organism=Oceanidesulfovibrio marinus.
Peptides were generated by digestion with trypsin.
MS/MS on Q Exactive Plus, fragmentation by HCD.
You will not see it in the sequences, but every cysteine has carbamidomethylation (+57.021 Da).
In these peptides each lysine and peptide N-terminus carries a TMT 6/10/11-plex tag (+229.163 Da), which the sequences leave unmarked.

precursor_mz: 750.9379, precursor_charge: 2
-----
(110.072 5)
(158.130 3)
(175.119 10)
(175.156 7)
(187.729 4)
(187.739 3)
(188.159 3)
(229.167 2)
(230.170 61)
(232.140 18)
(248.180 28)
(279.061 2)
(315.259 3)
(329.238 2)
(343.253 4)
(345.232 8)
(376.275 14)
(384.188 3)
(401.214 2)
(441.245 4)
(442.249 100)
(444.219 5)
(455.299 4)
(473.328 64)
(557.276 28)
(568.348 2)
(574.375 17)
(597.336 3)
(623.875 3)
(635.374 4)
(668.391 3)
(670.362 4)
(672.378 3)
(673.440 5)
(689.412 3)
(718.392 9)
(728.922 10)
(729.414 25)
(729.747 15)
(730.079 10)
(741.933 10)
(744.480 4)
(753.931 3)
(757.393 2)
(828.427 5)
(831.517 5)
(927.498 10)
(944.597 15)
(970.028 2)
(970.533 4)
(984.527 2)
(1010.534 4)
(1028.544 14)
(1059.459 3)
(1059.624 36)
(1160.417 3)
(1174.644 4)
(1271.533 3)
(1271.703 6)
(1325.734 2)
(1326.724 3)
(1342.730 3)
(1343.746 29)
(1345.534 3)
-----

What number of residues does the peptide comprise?
10 amino acid residues.

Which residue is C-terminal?
Lysine, i.e. K.

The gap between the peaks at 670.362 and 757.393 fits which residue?
The interval measures 87.031 and matches serine (S), residue mass 87.032.

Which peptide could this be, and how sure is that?
PN(deam)DLSAVTPK
Match probability: 99%

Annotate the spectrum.
ion	m/z
y1	376.275
y2	473.328
y3	574.375
y4	673.440
y5	744.480
y6	831.517
y7	944.597
y8	1059.624
y9	1174.644
b2	442.249
b3	557.276
b4	670.362
b5	757.393
b6	828.427
b7	927.498
b8	1028.544
b8-18	1010.534
p-18^2	741.933
tag ion	230.170

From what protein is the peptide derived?
P22 coat protein-gene protein 5 (DQK91_08575, A0A6P1ZLJ1), residues 2 to 11 (other genes whose proteins hold it: 1).

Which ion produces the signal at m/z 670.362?
m/z 670.362, ion b4, the first 4 residues (PNDL), charge 1+.